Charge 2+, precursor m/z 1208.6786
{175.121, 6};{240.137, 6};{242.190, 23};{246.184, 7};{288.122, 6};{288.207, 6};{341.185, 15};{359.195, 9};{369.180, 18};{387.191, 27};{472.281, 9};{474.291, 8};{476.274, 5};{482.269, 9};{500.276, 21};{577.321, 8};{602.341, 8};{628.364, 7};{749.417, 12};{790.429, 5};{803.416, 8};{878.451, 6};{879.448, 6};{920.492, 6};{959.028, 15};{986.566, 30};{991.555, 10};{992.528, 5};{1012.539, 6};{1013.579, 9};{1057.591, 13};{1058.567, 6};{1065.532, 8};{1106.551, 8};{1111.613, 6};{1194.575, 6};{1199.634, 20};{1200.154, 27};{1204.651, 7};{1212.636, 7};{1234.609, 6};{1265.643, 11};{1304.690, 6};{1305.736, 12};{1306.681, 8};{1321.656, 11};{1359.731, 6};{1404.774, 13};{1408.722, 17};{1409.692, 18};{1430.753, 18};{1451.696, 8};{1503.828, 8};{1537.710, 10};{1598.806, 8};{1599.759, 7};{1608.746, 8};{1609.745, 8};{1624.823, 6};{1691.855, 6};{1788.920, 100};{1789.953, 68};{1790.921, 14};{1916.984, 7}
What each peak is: 246.184: y2 +VK, 476.274: y4 +TE, 577.321: y5 +T, 790.429: y7 +NV, 986.566: y9 +PV, 1057.591: y10 +A, 1204.651: y11 +F, 1404.774: y13 +VT, 1503.828: y14 +V, 959.028: y18++, 288.122: b3 +ETG, 387.191: b4 +V, 500.276: b5 +L, 628.364: b6 +K, 1012.539: b10, 1111.613: b11 +V, 1359.731: b13 +TF, 1430.753: b14 +A, 920.492: b18++, 369.180: b4-H2O, 482.269: b5-H2O, 359.195: a4, 1199.634: p-H2O++, 1200.154: p-NH3++
Likeliest peptide: ETGVLKPGMVVTFAPVNVTTEVK
Probability correct: 0.99
Modified residues: none
Formula: C109H182N26O33S
Theoretical neutral mass: 2415.3083 Da
Precursor error: +14.2 ppm
Matched intensity: 37%
Bond coverage: 14 of 22
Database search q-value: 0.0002
Measured neutral mass: 2415.343 Da
Peptide ends: one end was not made by the enzyme
Stretches of unproven order: E1-G3, P7-M9, P15-V16, N17-V18, T20-E21, V22-K23

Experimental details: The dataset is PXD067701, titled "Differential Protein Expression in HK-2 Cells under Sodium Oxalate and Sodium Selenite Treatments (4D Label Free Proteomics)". The biological material was derived from Homo sapiens. Experimental condition: strain: HK-2; material: cells. Digested with trypsin. Peptides were fragmented with HCD and the spectra were recorded on Q Exactive.